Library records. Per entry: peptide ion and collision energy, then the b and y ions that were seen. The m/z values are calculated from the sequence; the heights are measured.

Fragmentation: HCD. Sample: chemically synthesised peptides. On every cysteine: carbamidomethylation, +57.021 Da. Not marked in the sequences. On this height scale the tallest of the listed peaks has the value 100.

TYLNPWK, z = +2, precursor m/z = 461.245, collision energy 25
147.1128 3 y1
265.1183 33 b2
333.1921 3 y2
378.2024 4 b3
410.7213 5 y6^2
430.2449 29 y3
492.2453 2 b4
544.2878 19 y4
657.3719 100 y5
820.4352 13 y6

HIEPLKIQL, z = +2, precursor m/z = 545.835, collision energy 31
132.1019 9 y1
251.1503 100 b2
260.1605 31 y2
380.1928 40 b3
416.2580 19 b7^2
480.2873 19 b8^2
501.3395 16 y4
590.3297 60 b5
711.4763 48 y6
718.4246 31 b6
831.5087 10 b7
840.5189 47 y7
953.6030 12 y8

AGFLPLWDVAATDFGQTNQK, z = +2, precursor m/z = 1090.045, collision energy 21
147.1128 2 y1
275.1714 4 y2
276.1343 29 b3
389.2143 27 y3
486.2711 5 b5
490.2620 10 y4
599.3552 17 b6
618.3206 3 y5
675.3420 12 y6
785.4344 20 b7
822.4105 12 y7
895.9410 100 y16^2
900.4614 10 b8
937.4374 15 y8
952.4811 14 y17^2
999.5298 21 b9
1026.0153 2 y18^2
1038.4851 27 y9
1070.5669 19 b10
1109.5222 32 y10
1141.6040 11 b11
1180.5593 33 y11
1242.6517 5 b12
1279.6277 13 y12
1357.6787 4 b13
1394.6547 26 y13
1504.7471 3 b14
1561.7686 1 b15
1580.7340 14 y14
1689.8271 3 b16
1693.8180 3 y15
1790.8708 26 y16

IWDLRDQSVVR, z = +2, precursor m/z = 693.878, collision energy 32
175.1190 26 y1
274.1874 2 y2
300.1707 5 b2
415.1976 5 b3
430.2408 3 y7^2
460.2878 2 y4
486.7829 100 y8^2
507.7538 1 b8^2
544.2964 8 y9^2
588.3464 18 y5
637.3360 4 y10^2
684.3828 4 b5
703.3734 9 y6
799.4097 12 b6
1014.5003 3 b8
1113.5687 6 b9
1212.6372 6 b10

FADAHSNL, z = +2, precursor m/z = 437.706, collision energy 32
132.1019 30 y1
219.1128 84 b2
246.1448 8 y2
271.6215 6 b5^2
315.1375 3 b6^2
333.1768 8 y3
334.1397 16 b3
364.1721 1 y7^2
372.1590 3 b7^2
405.1768 3 b4
470.2358 89 y4
541.2729 58 y5
542.2358 19 b5
629.2678 14 b6
656.2998 97 y6
727.3369 100 y7
743.3107 10 b7

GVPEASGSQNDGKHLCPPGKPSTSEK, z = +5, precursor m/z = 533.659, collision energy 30
147.1128 17 y1
157.0972 24 b2
276.1554 2 y2
324.6636 46 y6^2
343.1855 10 y10^3
363.1874 3 y3
434.2237 3 y12^3
464.2351 7 y4
465.7482 18 y9^2
479.9100 13 y13^3
514.2745 100 y10^2
541.6155 30 y15^3
551.2672 14 y5
579.9578 29 y16^3
594.2899 14 y11^2
617.9721 61 y17^3
630.2917 8 b19^3
648.3199 58 y6
650.8319 7 y12^2
660.6583 9 y18^3
689.6690 7 y19^3
708.6761 20 y20^3
719.3614 32 y13^2
737.6868 33 y21^3
761.3658 46 y22^3
804.3801 20 y23^3
811.9196 7 y15^2
833.4363 4 y8
926.4545 7 y17^2
930.4891 14 y9
1027.5419 25 y10

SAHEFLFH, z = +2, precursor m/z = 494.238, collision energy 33
156.0768 100 y1
159.0764 3 b2
296.1353 18 b3
303.1452 24 y2
415.2032 41 y6^2
416.2292 6 y3
425.1779 18 b4
450.7218 5 y7^2
563.2977 10 y4
572.2463 19 b5
685.3304 13 b6
692.3402 14 y5
829.3992 4 y6
832.3988 3 b7

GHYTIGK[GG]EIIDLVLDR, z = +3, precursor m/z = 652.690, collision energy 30
175.1190 14 y1
195.0876 41 b2
290.1459 6 y2
358.1510 20 b3
403.2299 24 y3
436.2247 13 b7^2
459.1987 13 b4
500.7460 21 b8^2
502.2984 32 y4
557.2880 22 b9^2
572.2827 16 b5
613.8300 8 b10^2
615.3824 39 y5
629.3042 10 b6
664.3826 3 y10^2
671.3435 8 b11^2
692.8934 7 y11^2
727.8856 6 b12^2
730.4094 100 y6
749.4354 7 y12^2
799.9592 4 y13^2
843.4935 89 y7
871.4421 7 b7
881.4909 7 y14^2
956.5775 28 y8
1000.4847 19 b8
1085.6201 20 y9
1113.5687 10 b9
1384.7794 3 y11

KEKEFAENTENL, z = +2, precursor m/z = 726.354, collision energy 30
132.1019 14 y1
246.1448 100 y2
258.1448 13 b2
375.1874 11 y3
386.2398 17 b3
431.7189 2 b7^2
476.2351 11 y4
488.7404 12 b8^2
515.2824 20 b4
539.2642 21 b9^2
590.2780 17 y5
603.7855 55 b10^2
660.8069 95 b11^2
662.3508 38 b5
719.3206 4 y6
733.3879 39 b6
790.3577 4 y7
862.4305 45 b7
937.4261 3 y8
976.4734 32 b8
1066.4688 1 y9
1077.5211 24 b9
1194.5637 6 y10
1206.5637 55 b10
1320.6067 6 b11
1323.6063 4 y11

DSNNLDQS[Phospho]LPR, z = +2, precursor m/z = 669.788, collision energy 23
175.1190 7 y1
203.0663 6 b2
272.1717 100 y2
317.1092 9 b3
385.2558 15 y3
431.1521 29 b4
511.7370 4 y8^2
544.2361 57 b5
552.2542 26 y4
568.7584 41 y9^2
612.2744 69 y10^2
659.2631 15 b6
680.3127 20 y5
787.3217 8 b7
795.3397 96 y6
908.4237 34 y7
1022.4667 26 y8

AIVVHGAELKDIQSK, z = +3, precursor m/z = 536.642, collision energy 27
185.1284 25 b2
234.1448 4 y2
284.1969 14 b3
359.7083 3 y6^2
383.2653 2 b4
416.2504 14 y7^2
520.3242 3 b5
544.8010 14 y10^2
567.3193 2 b11^2
590.3144 8 y5
613.3304 56 y11^2
648.3828 1 b7
662.8646 49 y12^2
712.3988 100 y13^2
718.4094 4 y6
768.9409 3 y14^2
777.4254 8 b8
831.4935 2 y7
890.5094 3 b9
1088.5946 6 y10